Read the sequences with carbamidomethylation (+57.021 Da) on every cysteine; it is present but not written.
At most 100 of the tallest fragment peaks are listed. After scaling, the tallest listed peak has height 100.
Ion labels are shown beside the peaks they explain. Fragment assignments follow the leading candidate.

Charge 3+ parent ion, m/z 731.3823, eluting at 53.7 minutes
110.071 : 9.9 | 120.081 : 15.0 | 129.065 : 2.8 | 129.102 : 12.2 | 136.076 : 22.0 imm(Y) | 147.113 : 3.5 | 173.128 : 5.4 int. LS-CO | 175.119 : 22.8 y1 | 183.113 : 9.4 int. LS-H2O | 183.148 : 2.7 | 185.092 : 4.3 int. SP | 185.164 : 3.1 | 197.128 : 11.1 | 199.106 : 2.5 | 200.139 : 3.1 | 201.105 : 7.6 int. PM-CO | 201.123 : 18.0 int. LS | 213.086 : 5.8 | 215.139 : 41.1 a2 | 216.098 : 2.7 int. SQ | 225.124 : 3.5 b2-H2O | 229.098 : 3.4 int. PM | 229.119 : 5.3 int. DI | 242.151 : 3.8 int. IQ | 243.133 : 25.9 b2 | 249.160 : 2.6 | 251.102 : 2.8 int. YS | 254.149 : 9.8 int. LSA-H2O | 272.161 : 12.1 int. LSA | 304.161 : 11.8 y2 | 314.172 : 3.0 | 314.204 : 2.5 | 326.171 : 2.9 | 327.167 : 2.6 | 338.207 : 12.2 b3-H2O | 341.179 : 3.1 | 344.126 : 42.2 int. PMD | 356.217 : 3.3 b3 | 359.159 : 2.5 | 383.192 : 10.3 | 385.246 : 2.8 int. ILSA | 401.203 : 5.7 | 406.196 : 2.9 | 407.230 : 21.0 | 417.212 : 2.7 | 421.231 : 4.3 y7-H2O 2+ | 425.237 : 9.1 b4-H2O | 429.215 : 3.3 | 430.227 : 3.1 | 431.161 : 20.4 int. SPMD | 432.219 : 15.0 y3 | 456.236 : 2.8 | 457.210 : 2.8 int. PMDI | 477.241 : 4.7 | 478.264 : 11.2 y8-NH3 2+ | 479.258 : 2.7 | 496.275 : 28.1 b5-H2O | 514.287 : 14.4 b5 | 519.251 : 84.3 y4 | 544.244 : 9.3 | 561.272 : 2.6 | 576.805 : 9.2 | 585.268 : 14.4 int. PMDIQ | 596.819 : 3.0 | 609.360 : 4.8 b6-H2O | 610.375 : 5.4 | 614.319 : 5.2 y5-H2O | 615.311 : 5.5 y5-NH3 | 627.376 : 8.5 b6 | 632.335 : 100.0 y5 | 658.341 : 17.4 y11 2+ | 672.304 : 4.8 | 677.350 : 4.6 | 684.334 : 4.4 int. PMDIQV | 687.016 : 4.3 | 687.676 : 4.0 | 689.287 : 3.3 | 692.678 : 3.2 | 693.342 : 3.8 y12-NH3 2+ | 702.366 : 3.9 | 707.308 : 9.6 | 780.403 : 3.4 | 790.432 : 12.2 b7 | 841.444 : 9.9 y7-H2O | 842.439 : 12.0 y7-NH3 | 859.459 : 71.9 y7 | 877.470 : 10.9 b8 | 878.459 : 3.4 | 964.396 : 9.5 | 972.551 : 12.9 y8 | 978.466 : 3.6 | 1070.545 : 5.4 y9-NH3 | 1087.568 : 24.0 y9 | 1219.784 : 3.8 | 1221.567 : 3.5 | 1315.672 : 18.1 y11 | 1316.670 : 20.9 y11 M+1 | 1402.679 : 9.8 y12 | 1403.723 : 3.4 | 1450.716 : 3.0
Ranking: {"EILSALYSPMDIQVLSQER": "99%"}
Modified residues: none
Precursor error: +2.6 ppm
Matched intensity: 77%
Protein: Low-density lipoprotein receptor-related protein 5 (LRP5, O75197)
Precursor neutral mass: 2191.125 Da
Residues the ladder does not order: E1-I2, S4-A5, P9-M10, Q13-V14

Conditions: organism=Homo sapiens. The enzyme used for digestion was trypsin. Method used for fragmentation: HCD.